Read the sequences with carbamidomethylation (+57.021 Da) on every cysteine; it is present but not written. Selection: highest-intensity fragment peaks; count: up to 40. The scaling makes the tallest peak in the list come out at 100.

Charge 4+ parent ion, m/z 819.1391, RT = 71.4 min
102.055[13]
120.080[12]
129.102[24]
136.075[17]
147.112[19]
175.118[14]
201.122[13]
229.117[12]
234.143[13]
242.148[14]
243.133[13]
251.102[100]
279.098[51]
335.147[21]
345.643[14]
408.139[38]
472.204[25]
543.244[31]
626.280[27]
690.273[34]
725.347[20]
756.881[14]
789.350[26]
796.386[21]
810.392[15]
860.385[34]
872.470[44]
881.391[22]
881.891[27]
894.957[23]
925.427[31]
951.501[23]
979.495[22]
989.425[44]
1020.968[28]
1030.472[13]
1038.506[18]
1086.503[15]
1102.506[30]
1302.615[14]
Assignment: DYEAGPGDKEKPVCTNPLSILEAVM[Oxidation]AHCR - 0.99
Modified residues: oxidation on M25; Molecular formula: C138H221N39O47S3; Precursor error: +0.3 ppm; Share of listed intensity explained: 76%; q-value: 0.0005; From protein: Cortactin-binding protein 2 (Cttnbp2, B9EJA2); Location: 90-118; Protein's organism: Mus musculus
Peak labels: 175.12 [y1] | 335.15 [y2] | 472.20 [y3] | 543.24 [y4] | 345.64 [y5 2+] | 789.35 [y6] | 860.39 [y7] | 989.43 [y8] | 1102.51 [y9] | 1302.62 [y11] | 756.88 [y13 2+] | 279.10 [b2] | 408.14 [b3] | 690.27 [b7] | 881.39 [b16 2+] | 1086.50 [b20 2+] | 626.28 [y5-CH4SO] | 725.35 [y6-CH4SO] | 796.39 [y7-CH4SO] | 925.43 [y8-CH4SO] | 1038.51 [y9-CH4SO] | 1020.97 [b19-H2O 2+] | 251.10 [a2] | 201.12 [int LS] | 243.13 [int LE] | 102.06 [Imm-E] | 136.08 [Imm-Y] | 881.89 [b16 2+ M+1]

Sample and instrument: Organisms in this study: Mus musculus and Rattus norvegicus. Conditions of this sample: material: brain plasma membrane-enriched fraction; genotype: TRPC1 knockout; treatment: affinity purification with anti-TRPC1 antibodies (1A+1B); extract: solubilised in ComplexioLyte CL-91. Proteolysis: trypsin.